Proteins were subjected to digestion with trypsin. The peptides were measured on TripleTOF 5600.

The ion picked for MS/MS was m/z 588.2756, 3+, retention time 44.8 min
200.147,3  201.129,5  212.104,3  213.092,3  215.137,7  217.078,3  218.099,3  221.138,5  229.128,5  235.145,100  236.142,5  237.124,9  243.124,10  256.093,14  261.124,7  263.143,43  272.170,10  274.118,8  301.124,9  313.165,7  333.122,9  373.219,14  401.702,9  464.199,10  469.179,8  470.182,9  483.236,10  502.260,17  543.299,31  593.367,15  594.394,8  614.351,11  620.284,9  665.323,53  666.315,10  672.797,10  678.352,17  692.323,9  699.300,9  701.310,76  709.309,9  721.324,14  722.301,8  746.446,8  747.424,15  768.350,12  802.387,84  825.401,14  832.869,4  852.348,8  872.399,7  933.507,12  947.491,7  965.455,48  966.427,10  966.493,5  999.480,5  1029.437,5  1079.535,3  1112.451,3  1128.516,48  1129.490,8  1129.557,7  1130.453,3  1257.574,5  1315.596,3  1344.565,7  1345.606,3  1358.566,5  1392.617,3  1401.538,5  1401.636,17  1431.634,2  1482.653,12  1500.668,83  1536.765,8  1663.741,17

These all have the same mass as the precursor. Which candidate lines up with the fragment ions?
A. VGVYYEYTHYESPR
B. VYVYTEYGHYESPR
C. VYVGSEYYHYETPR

Option C, VYVGSEYYHYETPR. Matched b and y ions per candidate: 4 for A, 5 for B and 16 for C.

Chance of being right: 99%
Interpreted peaks:
235.145 → a2
802.387 → y6
1500.668 → y12
701.310 → y11++
665.323 → y5
1128.516 → y8
965.455 → y7
263.143 → b2
502.260 → y4
1663.741 → y13
373.219 → y3
1482.653 → y12-H2O
483.236 → y7++
243.124 → y4-NH3++
272.170 → y2
672.797 → y10++
401.702 → y6++
620.284 → y9-H2O++
1344.565 → y10
1257.574 → y9